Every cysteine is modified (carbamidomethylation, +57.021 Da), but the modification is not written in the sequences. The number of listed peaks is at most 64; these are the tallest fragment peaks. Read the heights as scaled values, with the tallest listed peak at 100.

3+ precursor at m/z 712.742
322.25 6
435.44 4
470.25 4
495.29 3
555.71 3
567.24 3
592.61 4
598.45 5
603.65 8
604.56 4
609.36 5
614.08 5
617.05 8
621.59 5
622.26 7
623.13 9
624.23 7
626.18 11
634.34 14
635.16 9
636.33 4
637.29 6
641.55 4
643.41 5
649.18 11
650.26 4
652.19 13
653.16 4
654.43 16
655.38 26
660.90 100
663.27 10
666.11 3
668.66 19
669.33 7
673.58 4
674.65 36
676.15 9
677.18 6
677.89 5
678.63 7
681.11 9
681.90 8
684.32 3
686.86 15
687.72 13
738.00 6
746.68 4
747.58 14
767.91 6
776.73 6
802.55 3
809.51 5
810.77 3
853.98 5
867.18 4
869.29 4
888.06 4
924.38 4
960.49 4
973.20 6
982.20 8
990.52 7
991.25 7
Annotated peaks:
y6	643.41
y17(3+)	674.65
b12(2+)	747.58
y11(2+) or b10(2+)	634.34
Assignment: DVIKEKRNQRPEVRAAAR
Match confidence: 60%
Other possibilities: none close
Observed mass: 2135.204 Da

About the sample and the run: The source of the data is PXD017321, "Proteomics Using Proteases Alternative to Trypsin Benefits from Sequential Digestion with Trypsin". Derived from Schizosaccharomyces pombe OY26. Recorded for this sample: strain: oy26; material: whole cell lysate; extract: in-gel digest with AspN. Enzymatic digestion was performed using Asp-N. The measurements used LTQ Orbitrap Elite as the mass spectrometer and CID for fragmentation. The fragment scans are low resolution (about ±0.5 m/z).